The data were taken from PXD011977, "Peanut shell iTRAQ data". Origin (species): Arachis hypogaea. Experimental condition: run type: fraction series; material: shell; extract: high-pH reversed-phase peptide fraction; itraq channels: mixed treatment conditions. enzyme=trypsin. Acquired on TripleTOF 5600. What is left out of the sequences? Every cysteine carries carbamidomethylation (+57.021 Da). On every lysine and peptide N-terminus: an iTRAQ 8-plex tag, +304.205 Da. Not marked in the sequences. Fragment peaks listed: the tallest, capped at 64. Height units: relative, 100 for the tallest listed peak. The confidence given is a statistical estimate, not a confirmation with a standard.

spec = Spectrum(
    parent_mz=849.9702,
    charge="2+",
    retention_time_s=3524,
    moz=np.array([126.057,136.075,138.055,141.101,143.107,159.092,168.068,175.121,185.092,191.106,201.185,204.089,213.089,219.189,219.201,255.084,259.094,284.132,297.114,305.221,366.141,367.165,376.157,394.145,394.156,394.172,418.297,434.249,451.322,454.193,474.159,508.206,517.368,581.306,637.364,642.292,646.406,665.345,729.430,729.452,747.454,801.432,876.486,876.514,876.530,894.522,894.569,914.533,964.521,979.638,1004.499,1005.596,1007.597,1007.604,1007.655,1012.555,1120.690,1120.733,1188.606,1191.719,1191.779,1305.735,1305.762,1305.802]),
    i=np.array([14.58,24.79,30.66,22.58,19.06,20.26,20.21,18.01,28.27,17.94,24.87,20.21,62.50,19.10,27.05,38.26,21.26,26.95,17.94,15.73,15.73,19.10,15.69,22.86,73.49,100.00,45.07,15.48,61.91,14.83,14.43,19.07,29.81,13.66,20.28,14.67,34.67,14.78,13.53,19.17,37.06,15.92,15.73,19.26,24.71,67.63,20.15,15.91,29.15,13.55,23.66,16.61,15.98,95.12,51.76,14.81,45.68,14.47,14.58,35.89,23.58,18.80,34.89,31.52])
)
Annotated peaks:
1007.604,b6
394.156,y3
894.522,b5
1120.690,b7
418.297,b1
747.454,b4
1191.719,b8
1305.762,b9
646.406,b3
517.368,b2
136.075,imm. Y
876.514,b5-H2O
729.452,b4-H2O
508.206,y4
376.157,y3-H2O
Top hit: LVETFLLANPDY (prob. 99%)
PTMs: only the fixed ones | Calculated mass: 1697.9183 Da | Precursor mass error: +4.4 ppm | Explained intensity: 34% | Cleavages seen: 9 of 11 | Order not shown by the fragments: P10-Y12